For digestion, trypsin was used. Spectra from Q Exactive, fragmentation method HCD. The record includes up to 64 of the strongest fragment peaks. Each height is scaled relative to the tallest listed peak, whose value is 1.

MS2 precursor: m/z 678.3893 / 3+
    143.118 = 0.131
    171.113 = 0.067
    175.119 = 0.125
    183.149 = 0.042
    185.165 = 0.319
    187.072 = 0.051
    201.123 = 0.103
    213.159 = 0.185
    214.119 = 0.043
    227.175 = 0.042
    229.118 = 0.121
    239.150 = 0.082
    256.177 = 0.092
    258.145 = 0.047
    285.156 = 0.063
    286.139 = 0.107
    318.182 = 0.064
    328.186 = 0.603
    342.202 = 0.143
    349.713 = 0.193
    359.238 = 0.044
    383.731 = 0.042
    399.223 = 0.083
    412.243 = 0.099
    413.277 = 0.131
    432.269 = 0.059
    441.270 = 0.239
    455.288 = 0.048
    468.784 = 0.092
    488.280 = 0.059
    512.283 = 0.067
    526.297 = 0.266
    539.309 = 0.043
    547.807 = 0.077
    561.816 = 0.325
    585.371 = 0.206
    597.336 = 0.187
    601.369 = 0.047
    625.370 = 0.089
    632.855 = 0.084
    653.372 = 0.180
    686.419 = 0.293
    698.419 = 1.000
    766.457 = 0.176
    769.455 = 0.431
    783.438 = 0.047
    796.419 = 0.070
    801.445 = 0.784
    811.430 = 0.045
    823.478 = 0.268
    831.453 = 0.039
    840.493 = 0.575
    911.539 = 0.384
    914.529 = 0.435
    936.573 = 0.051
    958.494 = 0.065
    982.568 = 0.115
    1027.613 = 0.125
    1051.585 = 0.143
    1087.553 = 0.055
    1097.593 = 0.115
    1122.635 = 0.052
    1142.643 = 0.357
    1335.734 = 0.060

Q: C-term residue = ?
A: Arginine, symbol R.

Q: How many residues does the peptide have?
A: Number of residues: 21.

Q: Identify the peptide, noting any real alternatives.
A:
- VRPGGSVLGLDAAAAPLELAR (confidence 0.99)

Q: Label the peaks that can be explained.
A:
m/z 698.419: y6+
m/z 840.493: y8+
m/z 769.455: y7+
m/z 561.816: b12++
m/z 185.165: internal VL-CO
m/z 823.478: b9+
m/z 526.297: b11++
m/z 349.713: y6++
m/z 597.336: b13++
m/z 213.159: internal VL
m/z 653.372: b7+
m/z 766.457: b8+
m/z 1051.585: b11+
m/z 143.118: internal LG-CO
m/z 175.119: y1+
m/z 229.118: internal LD
m/z 1097.593: y11+
m/z 982.568: y10+
m/z 286.139: internal GLD
m/z 201.123: internal LD-CO
m/z 412.243: b9++
m/z 468.784: b10++
m/z 256.177: b2+
m/z 632.855: b14++
m/z 399.223: internal LGLD
m/z 239.150: b2-NH3+
m/z 171.113: internal LG
m/z 318.182: b7-H2O++
m/z 285.156: internal AAAA
m/z 1335.734: b15+
m/z 488.280: y4+
m/z 1122.635: b12+
m/z 187.072: internal DA
m/z 601.369: y5+
m/z 359.238: y3+
m/z 214.119: internal AAA
m/z 383.731: b8++

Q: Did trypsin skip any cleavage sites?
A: There are none.

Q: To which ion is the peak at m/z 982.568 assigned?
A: The peak at m/z 982.568 is assigned to y10+, which represents the last 10 residues (AAAAPLELAR), charge 1+.

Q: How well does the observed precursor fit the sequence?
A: The theoretical m/z is 678.3883, which gives an error of +1.5 ppm.

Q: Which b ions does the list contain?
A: b2, b7, b8, b9, b10, b11, b12, b13, b14 and b15.